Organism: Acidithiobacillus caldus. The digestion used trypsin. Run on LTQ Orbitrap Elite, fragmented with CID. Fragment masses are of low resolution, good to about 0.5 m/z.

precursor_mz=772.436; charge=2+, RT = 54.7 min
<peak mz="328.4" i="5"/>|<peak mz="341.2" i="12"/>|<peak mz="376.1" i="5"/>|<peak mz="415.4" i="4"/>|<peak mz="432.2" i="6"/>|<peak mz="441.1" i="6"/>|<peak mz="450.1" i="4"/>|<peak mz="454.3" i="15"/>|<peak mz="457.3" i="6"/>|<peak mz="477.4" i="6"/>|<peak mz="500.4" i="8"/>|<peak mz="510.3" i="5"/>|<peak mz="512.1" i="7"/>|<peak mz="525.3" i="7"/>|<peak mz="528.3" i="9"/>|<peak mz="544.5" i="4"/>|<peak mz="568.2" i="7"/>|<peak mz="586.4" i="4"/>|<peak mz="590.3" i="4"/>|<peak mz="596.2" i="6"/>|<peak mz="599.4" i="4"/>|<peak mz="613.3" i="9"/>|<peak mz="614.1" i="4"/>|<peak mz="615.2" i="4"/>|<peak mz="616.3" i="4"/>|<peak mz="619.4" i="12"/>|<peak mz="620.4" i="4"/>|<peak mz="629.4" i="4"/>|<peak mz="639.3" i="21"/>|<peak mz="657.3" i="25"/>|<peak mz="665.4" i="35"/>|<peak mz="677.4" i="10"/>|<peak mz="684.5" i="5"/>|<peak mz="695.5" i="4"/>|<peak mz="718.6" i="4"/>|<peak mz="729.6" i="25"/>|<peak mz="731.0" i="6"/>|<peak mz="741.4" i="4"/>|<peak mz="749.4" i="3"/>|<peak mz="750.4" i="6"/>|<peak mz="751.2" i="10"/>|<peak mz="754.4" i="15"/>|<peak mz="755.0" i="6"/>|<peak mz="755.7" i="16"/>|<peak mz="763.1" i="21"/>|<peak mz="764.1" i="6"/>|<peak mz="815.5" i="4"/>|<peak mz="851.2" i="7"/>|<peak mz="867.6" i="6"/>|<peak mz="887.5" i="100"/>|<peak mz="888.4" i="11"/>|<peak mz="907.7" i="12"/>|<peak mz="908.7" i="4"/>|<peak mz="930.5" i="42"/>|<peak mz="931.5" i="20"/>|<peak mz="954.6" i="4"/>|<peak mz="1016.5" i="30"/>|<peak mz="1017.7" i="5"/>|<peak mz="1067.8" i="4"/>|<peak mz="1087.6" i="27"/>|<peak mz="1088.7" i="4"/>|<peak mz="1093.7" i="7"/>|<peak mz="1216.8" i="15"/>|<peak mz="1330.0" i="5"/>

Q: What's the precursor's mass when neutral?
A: 1542.857 Da, found by subtracting 1.00728 from the m/z and multiplying the difference by 2.

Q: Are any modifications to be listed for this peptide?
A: Negative.

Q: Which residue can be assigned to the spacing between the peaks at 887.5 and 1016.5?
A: For a gap of 129.0, the match is glutamate (E), with residue mass 129.0.

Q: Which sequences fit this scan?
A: TLLEAEPLSLTTQK
How sure: almost certain

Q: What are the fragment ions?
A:
m/z 376.1: y3
m/z 590.3: y5
m/z 677.4: y6
m/z 887.5: y8
m/z 1016.5: y9
m/z 1087.6: y10
m/z 544.5: y10^2
m/z 1216.8: y11
m/z 665.4: y12^2
m/z 457.3: b4
m/z 528.3: b5
m/z 657.3: b6
m/z 754.4: b7
m/z 867.6: b8
m/z 510.3: b5-H2O
m/z 639.3: b6-H2O
m/z 629.4: a6
m/z 888.4: y8 13C
m/z 1017.7: y9 13C
m/z 1088.7: y10 13C

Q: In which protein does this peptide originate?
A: AAA domain-containing protein (BAE27_02320, A0A1E7YQ84), residues 314 to 327.